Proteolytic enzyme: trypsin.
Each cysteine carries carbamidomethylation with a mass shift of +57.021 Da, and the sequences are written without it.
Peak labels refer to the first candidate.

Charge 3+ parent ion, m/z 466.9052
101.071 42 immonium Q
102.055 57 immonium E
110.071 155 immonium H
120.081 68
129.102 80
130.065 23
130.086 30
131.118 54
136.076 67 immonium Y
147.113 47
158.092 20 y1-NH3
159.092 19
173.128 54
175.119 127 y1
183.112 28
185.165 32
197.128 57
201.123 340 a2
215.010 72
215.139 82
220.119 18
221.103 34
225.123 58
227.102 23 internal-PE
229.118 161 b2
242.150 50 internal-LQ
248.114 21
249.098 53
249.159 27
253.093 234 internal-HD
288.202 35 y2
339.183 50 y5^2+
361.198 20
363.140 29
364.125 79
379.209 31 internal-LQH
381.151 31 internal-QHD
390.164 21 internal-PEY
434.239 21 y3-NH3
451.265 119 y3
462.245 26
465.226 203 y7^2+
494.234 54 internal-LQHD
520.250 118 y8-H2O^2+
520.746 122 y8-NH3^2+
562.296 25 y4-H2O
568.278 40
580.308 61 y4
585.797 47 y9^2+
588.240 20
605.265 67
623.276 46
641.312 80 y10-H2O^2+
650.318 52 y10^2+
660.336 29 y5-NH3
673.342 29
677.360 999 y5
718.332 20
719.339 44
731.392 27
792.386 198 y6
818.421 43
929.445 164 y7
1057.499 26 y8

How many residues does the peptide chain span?
It contains 11 residues.

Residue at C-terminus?
R (arginine).

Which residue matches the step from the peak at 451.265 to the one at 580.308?
The peaks are 129.043 apart, matching glutamate (E) with residue mass 129.043.

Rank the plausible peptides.
VELQHDPEYIR
Confidence: almost certain, 99%

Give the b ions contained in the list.
b2.

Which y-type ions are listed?
y1, y2, y3, y4, y5, y6, y7, y8, y9 and y10.